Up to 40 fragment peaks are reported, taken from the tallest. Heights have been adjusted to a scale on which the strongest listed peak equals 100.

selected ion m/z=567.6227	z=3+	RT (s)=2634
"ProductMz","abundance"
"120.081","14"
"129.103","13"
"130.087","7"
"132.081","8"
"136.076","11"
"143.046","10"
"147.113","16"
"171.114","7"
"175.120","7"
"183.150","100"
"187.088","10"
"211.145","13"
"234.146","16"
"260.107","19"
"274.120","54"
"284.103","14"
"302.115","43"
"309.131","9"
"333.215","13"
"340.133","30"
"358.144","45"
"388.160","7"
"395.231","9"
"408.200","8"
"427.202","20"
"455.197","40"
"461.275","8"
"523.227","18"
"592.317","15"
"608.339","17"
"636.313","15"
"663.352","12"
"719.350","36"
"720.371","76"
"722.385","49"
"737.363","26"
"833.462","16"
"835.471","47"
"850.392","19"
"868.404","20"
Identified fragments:
147.113 y1 +K
234.146 y2 +S
333.215 y3 +V
461.275 y4 +Q
592.317 y5 +M
663.352 y6 +A
720.371 y7 +G
833.462 y8 +L
309.131 b3 +GGH[Carbamidomethyl]
408.200 b4 +V
523.227 b5 +D
636.313 b6 +L
737.363 b7 +T
868.404 b8 +M
129.103 y1-H2O
130.087 y1-NH3
719.350 b7-H2O
850.392 b8-H2O
260.107 internal GAM
Suggested sequence: GGH[Carbamidomethyl]VDLTMLGAMQVSK, about even, 50% or [Carbamidomethyl]-GGHVDLTMLGAMQVSK, less likely, 20%
The doubt is over which residue is modified.
Precursor neutral mass: 1699.846 Da

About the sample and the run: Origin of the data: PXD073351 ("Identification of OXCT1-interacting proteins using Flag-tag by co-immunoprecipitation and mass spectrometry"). The sample under study is from Homo sapiens. Sample conditions: strain: Huh7; material: cells; extract: Flag immunoprecipitate, in-gel trypsin digest. Digestion: trypsin. Data were collected with HCD fragmentation on Q Exactive HF-X.